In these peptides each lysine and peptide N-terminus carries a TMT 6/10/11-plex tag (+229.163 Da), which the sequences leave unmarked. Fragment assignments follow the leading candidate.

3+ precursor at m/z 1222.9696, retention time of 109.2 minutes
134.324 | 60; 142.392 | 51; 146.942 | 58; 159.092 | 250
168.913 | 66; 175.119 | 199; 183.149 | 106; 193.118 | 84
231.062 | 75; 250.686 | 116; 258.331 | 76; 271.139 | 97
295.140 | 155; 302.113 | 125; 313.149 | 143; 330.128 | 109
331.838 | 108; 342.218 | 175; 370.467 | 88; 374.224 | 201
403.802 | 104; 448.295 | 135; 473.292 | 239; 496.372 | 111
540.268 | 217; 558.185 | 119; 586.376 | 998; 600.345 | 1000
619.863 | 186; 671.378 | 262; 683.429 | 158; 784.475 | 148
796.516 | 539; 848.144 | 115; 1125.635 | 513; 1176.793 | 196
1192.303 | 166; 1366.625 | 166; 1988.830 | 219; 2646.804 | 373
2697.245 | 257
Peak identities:
W immonium	159.092
y1	175.119
int. DD	231.062
int. VNG	271.139
int. DW	302.113
int. APGS	313.149
int. VDD	330.128
b2	374.224
b3	473.292
int. PIVDD	540.268
b4	586.376
y6	600.345
y7	671.378
b5	683.429
y8	784.475
b6	796.516
b9	1125.635
ID: GSVLPIVDDIMAVDWVADDVNGADSVLAPGSAIR (90%)
Modified residues: only the fixed ones | Formula: C158[13C]4H261N40[15N]O53S | Calculated mass: 3665.8814 Da | Precursor mass error: +1.5 ppm | Bonds covered: 10 of 33 | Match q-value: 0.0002 | Protein match: Stress-response A/B barrel domain-containing protein (KIW84_040625, A0A9D4X7K7) | Precursor neutral mass: 3665.887 Da | Order not fixed by the main ion series: G1-S2, V7-D9, I10-V26, P29-I33

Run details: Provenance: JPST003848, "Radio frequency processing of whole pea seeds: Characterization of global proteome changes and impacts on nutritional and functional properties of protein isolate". The sample was obtained from Lathyrus oleraceus subsp. oleraceus. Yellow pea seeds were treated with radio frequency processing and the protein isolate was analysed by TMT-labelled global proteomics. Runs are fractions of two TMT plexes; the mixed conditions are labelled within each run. Recorded for this sample: material: seed protein isolate. The proteins were cleaved with trypsin. The mass spectrometer was Q Exactive.